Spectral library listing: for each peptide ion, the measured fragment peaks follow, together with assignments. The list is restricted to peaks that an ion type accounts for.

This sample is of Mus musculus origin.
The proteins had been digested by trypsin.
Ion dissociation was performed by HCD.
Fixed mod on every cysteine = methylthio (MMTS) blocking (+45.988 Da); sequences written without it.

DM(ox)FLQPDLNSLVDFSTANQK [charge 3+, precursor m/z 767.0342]
- moz:147.1128 h:9 ann:y1
- moz:199.0710 h:9 ann:b2-CH4SO
- moz:263.0698 h:86 ann:b2
- moz:315.1667 h:8 ann:LNS internal
- moz:326.1709 h:8 ann:PDL internal
- moz:339.2029 h:19 ann:LQP internal
- moz:389.2153 h:28 ann:y3
- moz:410.1384 h:86 ann:b3
- moz:440.2146 h:11 ann:PDLN internal
- moz:460.2541 h:17 ann:y4
- moz:495.2282 h:12 ann:a4
- moz:523.2228 h:33 ann:b4
- moz:527.2462 h:19 ann:PDLNS internal
- moz:561.2990 h:10 ann:y5
- moz:640.3297 h:8 ann:PDLNSL internal
- moz:648.3312 h:54 ann:y6
- moz:651.2791 h:36 ann:b5
- moz:795.3982 h:40 ann:y7
- moz:910.4260 h:100 ann:y8
- moz:1009.4945 h:88 ann:y9
- moz:1122.5732 h:11 ann:y10
- moz:1177.5187 h:11 ann:b10
ID confidence: 0.99

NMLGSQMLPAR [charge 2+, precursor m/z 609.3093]
- moz:84.0449 h:2 ann:imm Q-NH3
- moz:86.0968 h:31 ann:imm L/I
- moz:101.0711 h:3 ann:imm Q
- moz:104.0531 h:8 ann:imm M
- moz:171.1126 h:3 ann:LG internal
- moz:175.1187 h:8 ann:y1
- moz:218.0955 h:47 ann:a2
- moz:229.0637 h:5 ann:b2-NH3
- moz:246.0904 h:41 ann:b2
- moz:326.1825 h:7 ann:y3-NH3
- moz:341.1643 h:3 ann:b3-H2O
- moz:342.1479 h:4 ann:b3-NH3
- moz:343.2086 h:35 ann:y3
- moz:359.1739 h:22 ann:b3
- moz:392.7087 h:3 ann:y7-H2O²⁺
- moz:456.2924 h:12 ann:y4
- moz:587.3330 h:17 ann:y5
- moz:715.3917 h:11 ann:y6
- moz:802.4233 h:17 ann:y7
- moz:841.4348 h:3 ann:y8-H2O
- moz:859.4448 h:100 ann:y8
- moz:972.5290 h:58 ann:y9
ID confidence: 0.99

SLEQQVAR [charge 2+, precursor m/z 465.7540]
- moz:72.0815 h:10 ann:imm V
- moz:84.0450 h:9 ann:imm E-H2O
- moz:86.0970 h:38 ann:imm L/I
- moz:101.0714 h:6 ann:imm Q
- moz:102.0555 h:10 ann:imm E
- moz:112.0870 h:3 ann:imm R-NH3
- moz:143.1180 h:13 ann:VA-CO internal
- moz:171.1129 h:5 ann:VA internal
- moz:173.1287 h:100 ann:a2
- moz:175.1191 h:20 ann:y1
- moz:201.1235 h:29 ann:b2
- moz:240.0983 h:12 ann:EQ-H2O internal
- moz:246.1562 h:14 ann:y2
- moz:257.1241 h:3 ann:QQ internal
- moz:258.1084 h:3 ann:EQ internal
- moz:345.2242 h:10 ann:y3
- moz:456.2523 h:8 ann:y4-NH3
- moz:473.2831 h:18 ann:y4
- moz:584.3156 h:4 ann:y5-NH3
- moz:601.3423 h:28 ann:y5
- moz:712.3757 h:4 ann:y6-H2O
- moz:713.3583 h:3 ann:y6-NH3
- moz:730.3849 h:32 ann:y6
ID confidence: 0.99

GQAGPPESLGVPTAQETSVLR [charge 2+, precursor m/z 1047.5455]
- moz:155.0810 h:4 ann:GP internal
- moz:175.1189 h:6 ann:y1
- moz:186.0869 h:6 ann:b2
- moz:199.1075 h:2 ann:PT internal
- moz:227.1018 h:3 ann:PE internal
- moz:288.2024 h:2 ann:y2
- moz:297.1192 h:5 ann:b4-NH3
- moz:324.1559 h:10 ann:PPE internal
- moz:381.1765 h:6 ann:GPPE internal
- moz:394.1730 h:4 ann:b5-NH3
- moz:411.1870 h:6 ann:PPES internal
- moz:524.2725 h:2 ann:PPESL internal
- moz:575.3521 h:5 ann:y5
- moz:581.2932 h:3 ann:PPESLG internal
- moz:637.2919 h:2 ann:b7
- moz:704.3922 h:4 ann:y6
- moz:724.3241 h:1 ann:b8
- moz:832.4503 h:2 ann:y7
- moz:837.4092 h:4 ann:b9
- moz:890.9742 h:31 ann:y17²⁺
- moz:891.4763 h:38 ann:y17²⁺+i
- moz:903.4901 h:2 ann:y8
- moz:976.4803 h:3 ann:b11-NH3
- moz:993.4991 h:2 ann:b11
- moz:1004.5378 h:4 ann:y9
- moz:1083.5790 h:1 ann:y10-H2O
- moz:1084.5706 h:5 ann:y10-NH3
- moz:1101.5885 h:100 ann:y10
- moz:1200.6593 h:6 ann:y11
- moz:1257.6779 h:41 ann:y12
- moz:1370.7596 h:12 ann:y13
- moz:1457.7949 h:19 ann:y14
- moz:1683.8868 h:18 ann:y16
- moz:1780.9481 h:5 ann:y17
- moz:1781.9519 h:7 ann:y17+i
- moz:1837.9679 h:2 ann:y18
ID confidence: 0.99

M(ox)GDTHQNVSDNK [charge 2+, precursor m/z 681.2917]
- moz:147.1127 h:27 ann:y1
- moz:205.0644 h:7 ann:b2
- moz:244.1286 h:11 ann:y2-NH3
- moz:261.1559 h:83 ann:y2
- moz:376.1827 h:9 ann:y3
- moz:463.2140 h:59 ann:y4
- moz:521.7523 h:8 ann:y9²⁺
- moz:530.2039 h:9 ann:a5
- moz:558.2021 h:8 ann:b5
- moz:649.2908 h:63 ann:precursor-CH4SO²⁺
- moz:649.7888 h:100 ann:precursor-CH4SO²⁺+i
- moz:672.2892 h:34 ann:precursor-H2O²⁺
- moz:672.7819 h:37 ann:precursor-NH3²⁺
- moz:676.3306 h:31 ann:y6
- moz:686.2561 h:29 ann:b6
- moz:787.3593 h:13 ann:y7-NH3
- moz:800.3015 h:26 ann:b7
- moz:835.3680 h:13 ann:b8-CH4SO
- moz:899.3680 h:40 ann:b8
- moz:941.4449 h:9 ann:y8
- moz:1037.4294 h:12 ann:b10-CH4SO
- moz:1042.4856 h:10 ann:y9
- moz:1101.4285 h:39 ann:b10
ID confidence: 0.99